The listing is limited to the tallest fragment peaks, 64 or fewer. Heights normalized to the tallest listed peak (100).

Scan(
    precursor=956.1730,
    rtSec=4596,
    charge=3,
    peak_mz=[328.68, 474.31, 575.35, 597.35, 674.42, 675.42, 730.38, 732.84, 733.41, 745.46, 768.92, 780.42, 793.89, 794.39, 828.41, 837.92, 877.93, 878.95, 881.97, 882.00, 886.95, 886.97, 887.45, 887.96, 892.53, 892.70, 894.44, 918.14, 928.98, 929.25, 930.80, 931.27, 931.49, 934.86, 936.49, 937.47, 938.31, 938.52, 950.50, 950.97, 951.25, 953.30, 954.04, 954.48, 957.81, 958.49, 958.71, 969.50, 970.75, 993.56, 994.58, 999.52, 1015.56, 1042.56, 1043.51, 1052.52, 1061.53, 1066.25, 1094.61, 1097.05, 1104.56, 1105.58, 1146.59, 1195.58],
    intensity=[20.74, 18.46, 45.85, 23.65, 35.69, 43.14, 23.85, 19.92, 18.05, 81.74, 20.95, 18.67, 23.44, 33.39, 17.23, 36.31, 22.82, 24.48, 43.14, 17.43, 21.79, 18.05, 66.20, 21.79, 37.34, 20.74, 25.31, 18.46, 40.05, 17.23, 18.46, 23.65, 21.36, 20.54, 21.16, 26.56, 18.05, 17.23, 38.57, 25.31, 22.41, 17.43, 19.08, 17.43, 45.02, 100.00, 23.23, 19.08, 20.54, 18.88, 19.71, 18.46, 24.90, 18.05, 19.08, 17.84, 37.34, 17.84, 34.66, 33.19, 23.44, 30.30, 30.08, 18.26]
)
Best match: EKYLTW(ox)GPLPEAGQSVTTFAVTSVLR (confidence 70%) / something unlisted (confidence 30%)
Observed mass: 2865.497 Da
Marked peaks: {"474.31": "y4", "575.35": "y5", "674.42": "y6", "745.46": "y7", "892.53": "y8", "993.56": "y9", "1094.61": "y10", "597.35": "y11^2", "733.41": "y14^2", "768.92": "y15^2", "881.97": "y17^2", "938.52": "y18^2", "1015.56": "y20^2", "894.44": "b7", "1104.56": "b9", "793.89": "b14^2", "886.95": "b16^2", "937.47": "b17^2", "1061.53": "b19^2", "1097.05": "b20^2", "1146.59": "b21^2", "828.41": "b15-H2O^2", "877.93": "b16-H2O^2", "1052.52": "b19-H2O^2", "950.50": "p-NH3^3", "794.39": "b14^2+i", "994.58": "y9+i"}

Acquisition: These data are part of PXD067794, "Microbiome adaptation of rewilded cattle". The sample originates from Bos taurus. The sample: material: feces; setting: rewilded free-ranging herd, forest and coastal foraging; extract: microbial cell protein, in-gel tryptic digest. The enzyme used for digestion was trypsin. Run on timsTOF Pro.